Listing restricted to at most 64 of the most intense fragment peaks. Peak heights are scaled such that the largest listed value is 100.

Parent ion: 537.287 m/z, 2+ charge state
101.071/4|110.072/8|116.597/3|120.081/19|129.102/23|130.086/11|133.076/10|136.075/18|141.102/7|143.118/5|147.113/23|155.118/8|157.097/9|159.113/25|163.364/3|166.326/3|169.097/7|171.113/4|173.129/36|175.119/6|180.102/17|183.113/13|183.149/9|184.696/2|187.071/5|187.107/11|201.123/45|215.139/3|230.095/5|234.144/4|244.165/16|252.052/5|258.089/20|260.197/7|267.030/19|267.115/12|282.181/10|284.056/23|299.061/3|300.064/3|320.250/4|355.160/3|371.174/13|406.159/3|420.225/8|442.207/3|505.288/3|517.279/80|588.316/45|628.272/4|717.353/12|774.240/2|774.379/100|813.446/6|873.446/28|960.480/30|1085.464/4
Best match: LSVGEAPC(+57.02)LK, probability 0.99
Modifications: carbamidomethylation on C8
Explained intensity: 71%
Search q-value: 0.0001
Protein: Titin isoform X1 (ttn.2, A0AC58GHF7)
Precursor neutral mass: 1072.559 Da
Order not shown by the fragments: none
Fragment annotation: 129.102 -> y1-H2O; 130.086 -> y1-NH3; 141.102 -> int(AP-CO); 147.113 -> y1; 157.097 -> int(VG); 159.113 -> int(SV-CO); 169.097 -> int(AP); 173.129 -> a2; 183.113 -> b2-H2O; 187.071 -> int(GE); 187.107 -> int(SV); 201.123 -> b2; 230.095 -> int(PC(+57.02)-CO); 258.089 -> int(PC(+57.02)); 260.197 -> y2; 282.181 -> b3-H2O; 355.160 -> int(GEAP); 371.174 -> int(PC(+57.02)L); 420.225 -> y3; 517.279 -> y4; 588.316 -> y5; 717.353 -> y6; 774.379 -> y7; 873.446 -> y8; 960.480 -> y9

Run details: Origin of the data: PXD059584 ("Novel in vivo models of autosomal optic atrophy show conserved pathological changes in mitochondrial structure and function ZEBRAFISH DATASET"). Organism(s): Danio rerio. Sample details: material: larval heads. Proteins were subjected to digestion with trypsin. Mass spectrometer used: Q Exactive. Note that fragments of known charge are reported as if singly charged.